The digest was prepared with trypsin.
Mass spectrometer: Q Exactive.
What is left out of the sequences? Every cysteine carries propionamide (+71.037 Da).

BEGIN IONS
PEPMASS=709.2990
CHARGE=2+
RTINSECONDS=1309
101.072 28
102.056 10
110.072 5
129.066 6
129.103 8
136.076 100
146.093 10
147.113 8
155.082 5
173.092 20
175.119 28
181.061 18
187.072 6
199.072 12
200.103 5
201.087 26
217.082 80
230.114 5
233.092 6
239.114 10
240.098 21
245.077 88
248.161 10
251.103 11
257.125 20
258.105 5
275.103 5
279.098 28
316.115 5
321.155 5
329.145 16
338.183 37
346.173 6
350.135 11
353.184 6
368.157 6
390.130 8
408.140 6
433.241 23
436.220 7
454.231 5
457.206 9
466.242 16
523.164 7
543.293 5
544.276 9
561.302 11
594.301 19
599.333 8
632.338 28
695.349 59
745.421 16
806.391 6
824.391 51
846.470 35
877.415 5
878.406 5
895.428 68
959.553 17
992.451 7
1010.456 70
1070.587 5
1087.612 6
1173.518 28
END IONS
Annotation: 101.072 imm Q; 102.056 imm E; 136.076 imm Y; 173.092 internal AE-CO; 175.119 y1; 187.072 internal DA; 201.087 internal AE; 217.082 a2; 230.114 internal TQ; 245.077 b2; 251.103 internal YD-CO; 257.125 internal QQ; 279.098 internal YD; 316.115 internal DAE; 321.155 y2-NH3; 338.183 y2; 350.135 internal YDA; 390.130 b3-H2O; 408.140 b3; 466.242 y3; 523.164 b4; 594.301 y4; 695.349 y5; 824.391 y6; 877.415 y7-H2O; 878.406 y7-NH3; 895.428 y7; 992.451 y8-H2O; 1010.456 y8; 1173.518 y9
Candidate peptides:
  DEYDAETQQYR, confident, 99%
Mods: none; Formula: C59H84N16O25; Monoisotopic mass: 1416.5794 Da; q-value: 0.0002; Measured neutral mass: 1416.583 Da